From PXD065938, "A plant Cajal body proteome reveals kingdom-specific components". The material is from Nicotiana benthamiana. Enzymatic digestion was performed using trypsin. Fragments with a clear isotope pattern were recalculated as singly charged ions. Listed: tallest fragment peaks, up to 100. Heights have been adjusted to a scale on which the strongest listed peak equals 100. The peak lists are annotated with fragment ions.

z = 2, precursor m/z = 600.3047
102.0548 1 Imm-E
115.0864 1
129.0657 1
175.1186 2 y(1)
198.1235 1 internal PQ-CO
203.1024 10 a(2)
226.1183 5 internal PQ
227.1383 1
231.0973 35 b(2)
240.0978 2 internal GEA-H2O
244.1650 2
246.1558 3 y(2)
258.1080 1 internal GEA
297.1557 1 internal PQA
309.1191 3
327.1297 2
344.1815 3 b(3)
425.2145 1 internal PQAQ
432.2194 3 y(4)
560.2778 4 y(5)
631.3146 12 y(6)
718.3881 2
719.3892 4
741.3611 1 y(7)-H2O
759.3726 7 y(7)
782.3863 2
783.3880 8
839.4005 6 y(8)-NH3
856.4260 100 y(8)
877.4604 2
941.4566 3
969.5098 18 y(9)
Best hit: TELPQAQGEAR
Match probability: 99%
Modifications: none | Calculated monoisotopic mass: 1198.5942 Da | Error: +0.5 ppm